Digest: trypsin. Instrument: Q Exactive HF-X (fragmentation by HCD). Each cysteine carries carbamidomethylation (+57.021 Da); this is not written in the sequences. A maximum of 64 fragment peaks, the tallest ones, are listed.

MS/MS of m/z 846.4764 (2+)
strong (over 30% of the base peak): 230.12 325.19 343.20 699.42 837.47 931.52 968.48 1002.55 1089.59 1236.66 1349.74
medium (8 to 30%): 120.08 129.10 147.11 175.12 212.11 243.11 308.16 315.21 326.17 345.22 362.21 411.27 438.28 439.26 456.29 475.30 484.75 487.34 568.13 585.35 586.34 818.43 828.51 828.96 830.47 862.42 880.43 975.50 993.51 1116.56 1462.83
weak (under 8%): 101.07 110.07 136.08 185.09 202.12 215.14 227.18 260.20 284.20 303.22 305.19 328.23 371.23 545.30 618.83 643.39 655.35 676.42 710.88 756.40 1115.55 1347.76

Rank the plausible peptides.
QTLLFSATMPDAIKR
ID confidence: 0.99

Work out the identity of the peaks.
y1 +R = 175.12; y2 +K = 303.22; y4 +AI = 487.34; y6 +PD = 699.42; y7 +M = 830.47; y8 +T = 931.52; y9 +A = 1002.55; y10 +S = 1089.59; y10(2+) = 545.30; y11 +F = 1236.66; y11(2+) = 618.83; y12 +L = 1349.74; y13 +L = 1462.83; b2 +QT = 230.12; b3 +L = 343.20; b4 +L = 456.29; b9 = 993.51; b2-H2O = 212.11; b3-H2O = 325.19; b3-NH3 = 326.17; b4-H2O = 438.28; b4-NH3 = 439.26; b5-H2O = 585.35; b5-NH3 = 586.34; b9-H2O = 975.50; a1 = 101.07; a2 = 202.12; a3 = 315.21; parent-H2O(2+) = 837.47; internal TL = 215.14; internal LL = 227.18; internal TLL = 328.23; internal TLLF = 475.30; imm(F) = 120.08
Apparently also in the isolation window: ENIHDGLTIIAGNAFPDTHEEIK/3 at m/z 845.44, with y1 = 147.11; y2 = 260.20; y5 = 655.35; y6 = 756.40; b8 = 880.43; y8 = 968.48; y9 = 1115.55